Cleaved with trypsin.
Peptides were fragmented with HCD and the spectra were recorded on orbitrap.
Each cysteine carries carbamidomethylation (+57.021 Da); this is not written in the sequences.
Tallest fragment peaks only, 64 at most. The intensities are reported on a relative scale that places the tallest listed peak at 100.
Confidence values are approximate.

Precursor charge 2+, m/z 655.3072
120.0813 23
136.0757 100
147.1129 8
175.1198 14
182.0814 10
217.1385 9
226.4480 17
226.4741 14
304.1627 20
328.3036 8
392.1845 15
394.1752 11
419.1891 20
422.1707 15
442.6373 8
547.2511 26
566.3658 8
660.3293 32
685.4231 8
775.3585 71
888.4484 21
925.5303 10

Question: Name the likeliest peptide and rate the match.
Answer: [-17.0265]-QFYLDLQDER
Estimated probability: 99%

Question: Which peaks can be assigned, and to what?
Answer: imm. Y at 136.0757; y6+ at 775.3585; y5+ at 660.3293; y4+ at 547.2511; imm. F at 120.0813; y7+ at 888.4484; y3+ at 419.1891; y2+ at 304.1627; internal YLD at 392.1845; b3+ at 422.1707; y1+ at 175.1198; a3+ at 394.1752

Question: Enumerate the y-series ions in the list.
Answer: y1, y2, y3, y4, y5, y6 and y7.

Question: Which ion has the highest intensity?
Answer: Peak m/z 136.0757 -> imm. Y: the immonium ion of tyrosine.

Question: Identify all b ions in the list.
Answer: b3.